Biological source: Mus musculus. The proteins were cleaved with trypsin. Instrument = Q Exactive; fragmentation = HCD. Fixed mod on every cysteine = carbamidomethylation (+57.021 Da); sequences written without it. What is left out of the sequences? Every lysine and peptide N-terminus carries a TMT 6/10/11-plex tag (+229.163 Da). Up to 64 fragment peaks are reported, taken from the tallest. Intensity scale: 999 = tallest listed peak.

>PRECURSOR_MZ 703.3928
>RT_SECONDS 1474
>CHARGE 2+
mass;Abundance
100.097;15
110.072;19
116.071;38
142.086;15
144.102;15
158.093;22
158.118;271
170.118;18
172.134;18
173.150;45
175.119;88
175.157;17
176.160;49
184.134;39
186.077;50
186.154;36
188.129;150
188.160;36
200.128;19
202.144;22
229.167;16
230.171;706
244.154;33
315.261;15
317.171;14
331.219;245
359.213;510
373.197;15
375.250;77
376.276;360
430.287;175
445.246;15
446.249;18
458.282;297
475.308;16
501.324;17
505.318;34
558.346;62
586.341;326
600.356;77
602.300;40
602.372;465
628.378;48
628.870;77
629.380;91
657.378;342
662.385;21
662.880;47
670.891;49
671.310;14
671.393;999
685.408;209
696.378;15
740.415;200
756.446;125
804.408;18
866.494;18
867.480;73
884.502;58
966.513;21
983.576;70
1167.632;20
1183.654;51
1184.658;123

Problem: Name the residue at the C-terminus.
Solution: It is lysine (K).

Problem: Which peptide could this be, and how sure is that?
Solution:
- EVQAM(+15.99)PEK | very strong, 99%

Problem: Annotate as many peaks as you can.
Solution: 376.276 (y1 +K), 505.318 (y2 +E), 602.372 (y3 +P), 359.213 (b1 +E), 458.282 (b2 +V), 586.341 (b3 +Q), 657.378 (b4 +A), 804.408 (b5 +M(+15.99)), 685.408 (y4-64), 756.446 (y5-64), 884.502 (y6-64), 983.576 (y7-64), 740.415 (b5-64), 966.513 (b7-64), 331.219 (a1), 430.287 (a2), 558.346 (a3), 629.380 (a4), 671.393 (parent-64(2+)), 230.171 (whole tag)

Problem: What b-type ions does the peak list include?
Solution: b1, b2, b3, b4 and b5.

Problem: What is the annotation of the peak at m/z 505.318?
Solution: m/z 505.318 = y2; the last 2 residues (EK), charge 1+.

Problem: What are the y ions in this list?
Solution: y1, y2 and y3.

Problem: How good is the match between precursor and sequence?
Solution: The error is +1.6 ppm, given a calculated m/z of 703.3917.